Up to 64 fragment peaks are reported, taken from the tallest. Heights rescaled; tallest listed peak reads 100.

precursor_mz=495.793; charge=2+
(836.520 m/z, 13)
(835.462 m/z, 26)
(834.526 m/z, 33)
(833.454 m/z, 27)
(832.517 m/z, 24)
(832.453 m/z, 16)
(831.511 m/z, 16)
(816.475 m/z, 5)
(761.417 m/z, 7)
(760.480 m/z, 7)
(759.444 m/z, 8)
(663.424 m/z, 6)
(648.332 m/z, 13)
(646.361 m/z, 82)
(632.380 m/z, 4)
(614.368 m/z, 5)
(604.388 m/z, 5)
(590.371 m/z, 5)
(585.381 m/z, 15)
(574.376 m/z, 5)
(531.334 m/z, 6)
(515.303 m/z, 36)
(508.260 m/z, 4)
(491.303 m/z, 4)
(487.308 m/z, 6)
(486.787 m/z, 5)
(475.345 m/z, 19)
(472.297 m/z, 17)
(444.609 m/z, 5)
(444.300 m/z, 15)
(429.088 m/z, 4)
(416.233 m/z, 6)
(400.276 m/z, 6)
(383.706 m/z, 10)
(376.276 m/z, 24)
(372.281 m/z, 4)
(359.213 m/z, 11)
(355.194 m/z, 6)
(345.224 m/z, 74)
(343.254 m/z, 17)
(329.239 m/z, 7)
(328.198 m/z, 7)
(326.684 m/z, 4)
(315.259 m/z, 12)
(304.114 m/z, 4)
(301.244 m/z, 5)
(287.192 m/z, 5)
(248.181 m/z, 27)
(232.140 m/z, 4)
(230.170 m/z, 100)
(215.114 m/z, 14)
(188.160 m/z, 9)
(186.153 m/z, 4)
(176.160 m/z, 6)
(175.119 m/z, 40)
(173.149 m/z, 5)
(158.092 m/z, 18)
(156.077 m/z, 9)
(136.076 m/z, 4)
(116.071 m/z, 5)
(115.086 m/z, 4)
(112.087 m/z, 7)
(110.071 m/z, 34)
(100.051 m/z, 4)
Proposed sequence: [+229.1629]-LTSDLGR 99%
Matched intensity: 46%
Bonds covered: 6 of 6
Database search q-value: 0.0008
Residues whose order the peaks leave open: none
What each peak is: 112.087 [imm. R-NH3], 158.092 [y1-NH3], 175.119 [y1], 215.114 [y2-NH3], 230.170 [whole tag], 232.140 [y2], 304.114 [internal TSD], 315.259 [a1], 328.198 [y3-NH3], 343.254 [b1], 345.224 [y3], 444.300 [b2], 486.787 [prec-H2O++], 531.334 [b3], 646.361 [b4], 648.332 [y6], 759.444 [b5]

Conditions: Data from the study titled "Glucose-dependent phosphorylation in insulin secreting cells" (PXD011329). The sample was sourced from Rattus norvegicus. Experimental condition: strain: INS-1E; material: cell lysate; medium: Krebs-Ringer bicarbonate HEPES buffer; multiplexed conditions: high glucose 16.7 mM and low glucose 2.5 mM at 5, 30 and 60 min. Proteolytic enzyme: trypsin. Measured on LTQ Orbitrap Elite.